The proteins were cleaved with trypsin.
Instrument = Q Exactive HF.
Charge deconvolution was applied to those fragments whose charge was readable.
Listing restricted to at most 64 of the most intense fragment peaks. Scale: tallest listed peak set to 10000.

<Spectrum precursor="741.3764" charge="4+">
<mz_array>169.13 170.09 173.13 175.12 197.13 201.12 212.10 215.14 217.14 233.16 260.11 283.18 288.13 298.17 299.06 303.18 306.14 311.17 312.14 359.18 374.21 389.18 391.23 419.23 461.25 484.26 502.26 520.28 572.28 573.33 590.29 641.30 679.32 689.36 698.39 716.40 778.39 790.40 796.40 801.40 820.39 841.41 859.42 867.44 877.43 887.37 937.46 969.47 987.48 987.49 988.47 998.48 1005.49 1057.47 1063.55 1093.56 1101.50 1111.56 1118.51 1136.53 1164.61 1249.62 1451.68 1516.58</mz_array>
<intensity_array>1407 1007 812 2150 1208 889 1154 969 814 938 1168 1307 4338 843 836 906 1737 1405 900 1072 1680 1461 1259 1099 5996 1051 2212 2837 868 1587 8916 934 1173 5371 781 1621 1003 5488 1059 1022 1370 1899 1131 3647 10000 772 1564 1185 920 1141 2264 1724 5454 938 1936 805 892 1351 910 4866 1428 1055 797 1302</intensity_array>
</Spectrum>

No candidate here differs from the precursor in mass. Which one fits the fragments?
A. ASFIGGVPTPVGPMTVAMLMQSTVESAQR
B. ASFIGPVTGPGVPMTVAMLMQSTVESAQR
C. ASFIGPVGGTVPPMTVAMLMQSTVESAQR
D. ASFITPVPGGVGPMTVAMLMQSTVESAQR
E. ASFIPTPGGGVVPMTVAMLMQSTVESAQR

Result: D, ASFITPVPGGVGPMTVAMLMQSTVESAQR. Totals of matched b and y ions: 14 for A, 14 for B, 14 for C, 16 for D and 14 for E.

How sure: almost certain, 99%
Marked peaks: 877.43: y8+, 590.29: y5+, 461.25: y4+, 790.40: y7+, 1005.49: y9+, 689.36: y6+, 1136.53: y10+, 288.13: b3-H2O+, 520.28: b5+, 988.47: y9-NH3+, 502.26: b5-H2O+, 175.12: y1+, 306.14: b3+, 374.21: y3+, 716.40: b7+, 169.13: int(PV-CO), 311.17: int(VPGG), 391.23: a4+, 197.13: int(PV), 260.11: int(MQ), 212.10: int(PGG), 987.49: y9-H2O+, 419.23: b4+, 1249.62: y11+, 215.14: int(IT), 303.18: y2+, 201.12: int(TV), 572.28: y5-H2O+, 298.17: int(TPV), 173.13: int(TV-CO), 1451.68: y13+